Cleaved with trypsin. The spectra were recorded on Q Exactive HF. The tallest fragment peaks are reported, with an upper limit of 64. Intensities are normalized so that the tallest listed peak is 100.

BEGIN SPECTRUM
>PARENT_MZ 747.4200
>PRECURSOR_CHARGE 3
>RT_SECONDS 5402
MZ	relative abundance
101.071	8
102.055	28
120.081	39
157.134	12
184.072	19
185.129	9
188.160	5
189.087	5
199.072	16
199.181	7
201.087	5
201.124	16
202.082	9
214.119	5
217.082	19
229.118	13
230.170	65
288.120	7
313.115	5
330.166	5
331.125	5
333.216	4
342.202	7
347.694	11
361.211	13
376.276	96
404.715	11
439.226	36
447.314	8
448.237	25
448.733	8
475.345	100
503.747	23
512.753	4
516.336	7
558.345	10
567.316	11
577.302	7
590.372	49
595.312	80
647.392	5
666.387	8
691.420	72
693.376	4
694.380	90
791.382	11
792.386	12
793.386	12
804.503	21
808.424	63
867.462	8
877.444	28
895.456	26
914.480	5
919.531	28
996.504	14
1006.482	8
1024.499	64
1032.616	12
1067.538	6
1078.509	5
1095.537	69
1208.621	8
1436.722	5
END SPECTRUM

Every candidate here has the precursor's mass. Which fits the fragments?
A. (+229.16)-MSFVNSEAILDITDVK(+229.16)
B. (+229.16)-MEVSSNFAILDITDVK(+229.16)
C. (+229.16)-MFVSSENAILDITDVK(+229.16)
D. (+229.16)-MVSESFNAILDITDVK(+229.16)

Option A, (+229.16)-MSFVNSEAILDITDVK(+229.16). How many b and y ions match? 16 for A, 13 for B, 13 for C and 12 for D.

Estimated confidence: good, 90%
Matched peaks: 376.276 = y1, 475.345 = y2, 590.372 = y3, 691.420 = y4, 804.503 = y5, 919.531 = y6, 1032.616 = y7, 361.211 = b1, 595.312 = b3, 694.380 = b4, 808.424 = b5, 895.456 = b6, 1024.499 = b7, 1095.537 = b8, 1208.621 = b9, 1436.722 = b11, 577.302 = b3-H2O, 877.444 = b6-H2O, 1006.482 = b7-H2O, 1078.509 = b8-NH3, 333.216 = a1, 567.316 = a3, 666.387 = a4, 867.462 = a6, 996.504 = a7, 1067.538 = a8, 157.134 = int. AI-CO, 184.072 = int. NS-H2O, 185.129 = int. AI, 189.087 = int. SE-CO, 199.072 = int. SE-H2O, 201.087 = int. EA, 201.124 = int. LD-CO, 202.082 = int. NS, 214.119 = int. VN, 217.082 = int. SE, 229.118 = int. LD, 288.120 = int. SEA, 313.115 = int. NSE-H2O, 330.166 = int. DIT, 331.125 = int. NSE, 342.202 = int. ILD, 102.055 = imm(E), 120.081 = imm(F), 230.170 = whole tag